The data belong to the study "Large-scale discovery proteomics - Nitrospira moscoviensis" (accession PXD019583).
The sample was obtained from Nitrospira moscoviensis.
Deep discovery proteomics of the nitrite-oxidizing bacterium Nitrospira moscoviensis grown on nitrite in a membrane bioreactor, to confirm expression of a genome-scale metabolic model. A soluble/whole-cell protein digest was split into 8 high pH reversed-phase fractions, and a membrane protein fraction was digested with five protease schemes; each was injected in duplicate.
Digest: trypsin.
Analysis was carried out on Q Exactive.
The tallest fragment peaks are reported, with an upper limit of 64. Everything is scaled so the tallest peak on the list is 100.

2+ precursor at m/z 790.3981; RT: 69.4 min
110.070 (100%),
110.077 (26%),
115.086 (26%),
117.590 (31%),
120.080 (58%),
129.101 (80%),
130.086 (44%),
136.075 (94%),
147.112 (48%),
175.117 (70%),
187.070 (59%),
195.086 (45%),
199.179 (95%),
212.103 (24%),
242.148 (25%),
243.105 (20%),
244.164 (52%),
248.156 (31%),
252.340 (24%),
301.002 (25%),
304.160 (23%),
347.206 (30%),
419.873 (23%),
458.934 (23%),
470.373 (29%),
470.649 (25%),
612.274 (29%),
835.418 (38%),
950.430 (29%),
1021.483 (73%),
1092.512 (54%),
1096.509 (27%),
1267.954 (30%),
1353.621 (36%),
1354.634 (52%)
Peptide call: LLGGFAADTLTSEER 99%
Matched intensity: 35% | Backbone bonds with an ion: 7 of 14 | Source protein: Uncharacterized protein (NITMOv2_1058, A0A0K2G9F8) | Location: 9-23 | Taxon: Nitrospira moscoviensis | Observed mass: 1578.782 Da
Fragment annotation: {"199.179": "a2", "1021.483": "y9", "175.117": "y1", "120.080": "immonium F", "1092.512": "y10", "1354.634": "y13 isotope", "835.418": "y7", "1353.621": "y13", "950.430": "y8", "304.160": "y2"}